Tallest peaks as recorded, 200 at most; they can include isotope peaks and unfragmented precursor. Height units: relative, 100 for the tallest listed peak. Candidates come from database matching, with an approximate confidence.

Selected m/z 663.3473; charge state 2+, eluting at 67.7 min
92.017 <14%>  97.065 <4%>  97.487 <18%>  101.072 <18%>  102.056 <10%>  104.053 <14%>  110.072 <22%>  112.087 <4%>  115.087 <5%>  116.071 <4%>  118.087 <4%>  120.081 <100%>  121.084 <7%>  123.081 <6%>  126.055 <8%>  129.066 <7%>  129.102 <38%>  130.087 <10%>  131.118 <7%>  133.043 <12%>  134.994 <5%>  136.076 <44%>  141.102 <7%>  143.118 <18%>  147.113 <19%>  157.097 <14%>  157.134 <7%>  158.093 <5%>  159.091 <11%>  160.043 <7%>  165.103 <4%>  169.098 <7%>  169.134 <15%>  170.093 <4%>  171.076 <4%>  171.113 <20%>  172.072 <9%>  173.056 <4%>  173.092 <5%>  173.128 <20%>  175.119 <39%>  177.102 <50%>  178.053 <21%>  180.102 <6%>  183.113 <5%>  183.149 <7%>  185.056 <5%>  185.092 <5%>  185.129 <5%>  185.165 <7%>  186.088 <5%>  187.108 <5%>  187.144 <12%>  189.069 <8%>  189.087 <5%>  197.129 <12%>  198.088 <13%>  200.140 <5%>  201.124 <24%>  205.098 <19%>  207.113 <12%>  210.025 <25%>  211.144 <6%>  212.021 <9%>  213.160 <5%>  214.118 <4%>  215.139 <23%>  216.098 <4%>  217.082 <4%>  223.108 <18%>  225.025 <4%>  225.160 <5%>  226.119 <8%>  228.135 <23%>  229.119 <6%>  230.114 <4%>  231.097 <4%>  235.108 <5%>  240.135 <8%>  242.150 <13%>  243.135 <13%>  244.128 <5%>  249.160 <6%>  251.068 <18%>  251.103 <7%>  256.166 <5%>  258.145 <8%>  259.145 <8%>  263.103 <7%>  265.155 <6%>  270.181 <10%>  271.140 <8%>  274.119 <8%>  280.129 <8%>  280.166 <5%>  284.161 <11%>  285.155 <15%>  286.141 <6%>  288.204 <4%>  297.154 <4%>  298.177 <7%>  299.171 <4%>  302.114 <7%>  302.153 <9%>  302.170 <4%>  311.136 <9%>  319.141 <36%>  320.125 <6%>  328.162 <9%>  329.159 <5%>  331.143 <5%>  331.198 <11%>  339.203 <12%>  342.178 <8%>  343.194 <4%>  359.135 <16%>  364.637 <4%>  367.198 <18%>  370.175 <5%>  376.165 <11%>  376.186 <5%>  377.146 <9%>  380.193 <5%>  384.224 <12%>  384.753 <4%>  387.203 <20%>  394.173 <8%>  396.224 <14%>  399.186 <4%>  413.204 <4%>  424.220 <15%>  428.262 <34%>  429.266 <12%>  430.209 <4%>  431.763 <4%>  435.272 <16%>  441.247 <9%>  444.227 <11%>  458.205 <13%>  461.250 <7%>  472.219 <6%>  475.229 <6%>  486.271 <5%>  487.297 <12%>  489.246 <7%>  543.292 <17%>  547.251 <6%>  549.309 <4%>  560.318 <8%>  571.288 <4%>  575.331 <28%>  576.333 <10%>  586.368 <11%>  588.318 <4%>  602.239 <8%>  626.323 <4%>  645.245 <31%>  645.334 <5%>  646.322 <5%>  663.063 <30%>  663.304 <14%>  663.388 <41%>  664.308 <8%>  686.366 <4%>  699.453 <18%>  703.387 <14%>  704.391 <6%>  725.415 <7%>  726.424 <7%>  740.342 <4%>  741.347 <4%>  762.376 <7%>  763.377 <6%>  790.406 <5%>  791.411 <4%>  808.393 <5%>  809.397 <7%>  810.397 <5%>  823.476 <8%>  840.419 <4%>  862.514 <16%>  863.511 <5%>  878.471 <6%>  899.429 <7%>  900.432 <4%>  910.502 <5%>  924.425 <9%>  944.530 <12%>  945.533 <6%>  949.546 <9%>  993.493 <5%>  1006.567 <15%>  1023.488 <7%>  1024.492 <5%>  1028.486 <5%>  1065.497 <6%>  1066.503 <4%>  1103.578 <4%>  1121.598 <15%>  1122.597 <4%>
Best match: GFDGSYLVRPSK 99%
Monoisotopic mass: 1324.6776 Da | Precursor error: +1.9 ppm | Share of listed intensity explained: 22% | Bonds covered: 9 of 11 | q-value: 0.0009 | Order taken from the database: G1-F2, P10-S11
Annotated peaks:
120.081 imm F
177.102 a2
136.076 imm Y
129.102 y1-H2O
147.113 y1
205.098 b2
699.453 y6
359.135 b4-H2O
862.514 y7
1121.598 y10
1006.567 y9
487.297 y4
331.198 y3
586.368 y5
130.087 y1-NH3
949.546 y8
377.146 b4
489.246 b9-H2O++
121.084 imm F isotope
302.114 b3-H2O
320.125 b3
863.511 y7 isotope
1103.578 y10-H2O
112.087 imm R-NH3
1122.597 y10 isotope
431.763 y7++
626.323 y11-NH3++

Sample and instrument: Sample conditions: organism: Montipora capitata; material: coral tissue and skeletal matrix. The peptides result from digestion with trypsin. Instrument: Q Exactive; fragmentation: HCD.